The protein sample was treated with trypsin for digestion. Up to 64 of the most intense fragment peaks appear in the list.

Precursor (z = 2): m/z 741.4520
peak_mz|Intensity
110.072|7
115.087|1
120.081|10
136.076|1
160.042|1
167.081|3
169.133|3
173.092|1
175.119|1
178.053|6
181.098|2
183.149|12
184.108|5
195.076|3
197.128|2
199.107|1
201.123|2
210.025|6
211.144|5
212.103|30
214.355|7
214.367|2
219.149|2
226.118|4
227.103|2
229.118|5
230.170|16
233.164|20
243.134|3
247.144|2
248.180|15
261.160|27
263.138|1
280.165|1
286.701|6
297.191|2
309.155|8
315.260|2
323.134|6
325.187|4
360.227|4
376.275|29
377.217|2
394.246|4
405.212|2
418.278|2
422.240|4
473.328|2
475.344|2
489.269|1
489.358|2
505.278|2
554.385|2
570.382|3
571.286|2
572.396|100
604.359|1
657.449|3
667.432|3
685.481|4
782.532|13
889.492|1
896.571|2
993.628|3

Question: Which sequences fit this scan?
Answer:
1) LFVEPNPIPVK[TMT6plex], 0.99

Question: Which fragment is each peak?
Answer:
572.40,y3
212.10,PN internal
376.28,y1
261.16,b2
233.16,a2
230.17,tag ion
782.53,y5
183.15,PI-CO internal
120.08,imm F
309.16,PNP internal
184.11,PN-CO internal
229.12,VE internal
211.14,PI internal
325.19,NPI internal
360.23,b3
685.48,y4
422.24,PNPI internal
993.63,y7
169.13,PV-CO internal
219.15,FV-CO internal
247.14,FV internal
475.34,y2
201.12,VE-CO internal
896.57,y6
197.13,PV internal
554.39,y3-H2O
227.10,EP internal
199.11,EP-CO internal
489.27,b4

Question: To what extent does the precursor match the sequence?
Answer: theoretical_mz=741.4501; error=+2.6 ppm.

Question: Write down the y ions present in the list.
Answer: y1, y2, y3, y4, y5, y6 and y7.

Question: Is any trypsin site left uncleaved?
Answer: None were missed.